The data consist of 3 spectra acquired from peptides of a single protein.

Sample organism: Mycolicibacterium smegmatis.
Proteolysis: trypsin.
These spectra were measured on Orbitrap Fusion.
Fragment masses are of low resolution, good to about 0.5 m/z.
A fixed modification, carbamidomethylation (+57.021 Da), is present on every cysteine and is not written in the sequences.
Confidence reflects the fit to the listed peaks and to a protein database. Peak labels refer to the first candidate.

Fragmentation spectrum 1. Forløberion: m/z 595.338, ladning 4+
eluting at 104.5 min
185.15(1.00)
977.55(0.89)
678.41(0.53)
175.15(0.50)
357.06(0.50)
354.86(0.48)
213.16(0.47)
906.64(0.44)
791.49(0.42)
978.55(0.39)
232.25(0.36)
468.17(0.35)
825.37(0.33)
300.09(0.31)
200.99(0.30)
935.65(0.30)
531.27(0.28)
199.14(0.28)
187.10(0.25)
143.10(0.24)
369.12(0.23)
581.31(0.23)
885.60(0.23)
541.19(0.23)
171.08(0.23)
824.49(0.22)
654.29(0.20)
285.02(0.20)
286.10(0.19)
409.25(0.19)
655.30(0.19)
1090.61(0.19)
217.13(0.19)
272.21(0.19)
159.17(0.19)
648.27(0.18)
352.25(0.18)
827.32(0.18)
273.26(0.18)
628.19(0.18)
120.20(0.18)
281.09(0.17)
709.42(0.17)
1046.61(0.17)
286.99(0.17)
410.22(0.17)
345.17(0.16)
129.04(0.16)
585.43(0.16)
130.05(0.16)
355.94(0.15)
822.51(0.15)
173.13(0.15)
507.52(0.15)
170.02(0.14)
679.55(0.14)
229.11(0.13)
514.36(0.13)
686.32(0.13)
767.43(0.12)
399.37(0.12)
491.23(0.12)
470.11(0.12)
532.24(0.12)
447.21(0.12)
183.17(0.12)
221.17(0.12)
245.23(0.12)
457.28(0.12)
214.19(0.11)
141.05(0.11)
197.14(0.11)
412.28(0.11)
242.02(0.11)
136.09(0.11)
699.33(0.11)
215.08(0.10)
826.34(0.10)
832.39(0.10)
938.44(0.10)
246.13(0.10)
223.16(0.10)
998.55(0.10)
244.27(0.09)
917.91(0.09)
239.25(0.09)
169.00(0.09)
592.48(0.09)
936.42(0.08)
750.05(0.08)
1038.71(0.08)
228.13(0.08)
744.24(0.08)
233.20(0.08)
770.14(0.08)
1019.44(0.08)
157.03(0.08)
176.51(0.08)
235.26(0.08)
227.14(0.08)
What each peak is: y1 = 175.15, y2 = 232.25, y3 = 369.12, y3^2 = 185.15, y4 = 468.17, y5 = 581.31, y6 = 709.42, y7 = 822.51, y8 = 935.65, b2 = 171.08, b3 = 272.21, b10 = 998.55, a2 = 143.10, F immonium = 120.20
Plausible peptides:
1) LGTGGLRDVEFAVQLLQLVHGR (confidence 0.99)

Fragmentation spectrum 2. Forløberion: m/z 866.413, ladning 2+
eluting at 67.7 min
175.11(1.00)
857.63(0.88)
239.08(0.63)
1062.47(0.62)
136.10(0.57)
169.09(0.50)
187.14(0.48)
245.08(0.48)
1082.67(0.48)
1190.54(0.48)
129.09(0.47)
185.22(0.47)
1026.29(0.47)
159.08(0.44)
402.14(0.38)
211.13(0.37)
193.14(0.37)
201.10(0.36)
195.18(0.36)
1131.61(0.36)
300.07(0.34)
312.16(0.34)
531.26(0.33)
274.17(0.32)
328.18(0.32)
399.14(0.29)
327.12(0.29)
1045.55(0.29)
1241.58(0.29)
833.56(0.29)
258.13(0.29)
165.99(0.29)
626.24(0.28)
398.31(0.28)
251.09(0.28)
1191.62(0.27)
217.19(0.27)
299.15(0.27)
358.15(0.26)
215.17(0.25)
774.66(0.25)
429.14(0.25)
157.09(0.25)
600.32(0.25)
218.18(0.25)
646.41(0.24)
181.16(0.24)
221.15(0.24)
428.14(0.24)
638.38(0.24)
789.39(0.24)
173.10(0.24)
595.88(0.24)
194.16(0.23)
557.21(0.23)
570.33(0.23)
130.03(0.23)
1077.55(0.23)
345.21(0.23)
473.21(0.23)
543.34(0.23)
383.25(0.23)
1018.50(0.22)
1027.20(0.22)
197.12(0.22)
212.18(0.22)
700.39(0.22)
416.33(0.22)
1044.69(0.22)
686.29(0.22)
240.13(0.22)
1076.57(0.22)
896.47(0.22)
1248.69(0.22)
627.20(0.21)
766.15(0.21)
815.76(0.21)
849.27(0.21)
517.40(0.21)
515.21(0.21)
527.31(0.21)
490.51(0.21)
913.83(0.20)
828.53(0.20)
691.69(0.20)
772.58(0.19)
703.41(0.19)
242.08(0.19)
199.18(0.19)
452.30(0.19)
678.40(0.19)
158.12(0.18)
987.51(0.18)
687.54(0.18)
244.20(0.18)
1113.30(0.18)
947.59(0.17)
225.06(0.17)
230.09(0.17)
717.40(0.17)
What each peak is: y1 = 175.11, y3 = 402.14, y4 = 531.26, y5 = 646.41, y8 = 1062.47, y9 = 1190.54, y9^2 = 595.88, b2 = 185.22, b3 = 300.07, b4 = 429.14, a2 or y1-H2O = 157.09, precursor-H2O^2 = 857.63, W immonium = 159.08, y9 13C = 1191.62
Plausible peptides:
1) LADELKDDWDELNR (confidence 0.99)

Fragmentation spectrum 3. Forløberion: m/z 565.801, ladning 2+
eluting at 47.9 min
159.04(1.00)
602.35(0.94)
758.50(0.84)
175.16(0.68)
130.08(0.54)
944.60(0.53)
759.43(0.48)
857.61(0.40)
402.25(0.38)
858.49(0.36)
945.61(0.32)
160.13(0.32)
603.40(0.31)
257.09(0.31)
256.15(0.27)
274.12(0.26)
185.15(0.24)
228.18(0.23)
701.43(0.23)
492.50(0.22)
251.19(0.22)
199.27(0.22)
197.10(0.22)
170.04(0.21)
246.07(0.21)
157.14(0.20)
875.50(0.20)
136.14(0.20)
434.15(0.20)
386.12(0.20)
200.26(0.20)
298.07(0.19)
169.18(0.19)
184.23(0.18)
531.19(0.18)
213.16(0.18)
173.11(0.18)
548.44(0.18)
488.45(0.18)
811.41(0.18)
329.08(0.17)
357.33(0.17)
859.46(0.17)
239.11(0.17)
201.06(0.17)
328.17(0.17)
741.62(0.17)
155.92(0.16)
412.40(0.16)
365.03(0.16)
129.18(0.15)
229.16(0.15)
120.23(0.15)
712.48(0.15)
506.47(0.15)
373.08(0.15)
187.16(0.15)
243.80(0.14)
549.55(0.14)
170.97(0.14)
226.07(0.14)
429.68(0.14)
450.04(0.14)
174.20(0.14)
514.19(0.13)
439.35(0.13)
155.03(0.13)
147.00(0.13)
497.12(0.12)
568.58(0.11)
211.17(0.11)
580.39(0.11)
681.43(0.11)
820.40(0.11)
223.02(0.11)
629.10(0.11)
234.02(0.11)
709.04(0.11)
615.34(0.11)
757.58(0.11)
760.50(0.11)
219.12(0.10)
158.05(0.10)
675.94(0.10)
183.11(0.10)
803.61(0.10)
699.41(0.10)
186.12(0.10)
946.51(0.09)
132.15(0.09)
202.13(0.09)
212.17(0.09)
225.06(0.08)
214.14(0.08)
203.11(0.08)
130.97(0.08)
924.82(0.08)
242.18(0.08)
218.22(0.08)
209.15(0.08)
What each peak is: y1 = 175.16, y3 = 402.25, y5 = 602.35, y6 = 701.43, y7 = 758.50, y8 = 857.61, y9 = 944.60, y1-H2O = 157.14, b2-H2O = 256.15, a2 = 246.07, b2 or y2 = 274.12, y5 13C = 603.40, y7 13C = 759.43, y9 13C = 945.61
Plausible peptides:
1) WSVGVAEQVR (confidence 0.99)

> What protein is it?
Bifunctional glutamine synthetase adenylyltransferase/adenylyl-removing enzyme (glnE, A0R082).

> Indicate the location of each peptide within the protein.
LADELKDDWDELNR (63-76), LGTGGLRDVEFAVQLLQLVHGR (363-384), WSVGVAEQVR (756-765).

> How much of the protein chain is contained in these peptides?
5% of the sequence (46 out of 999 residues).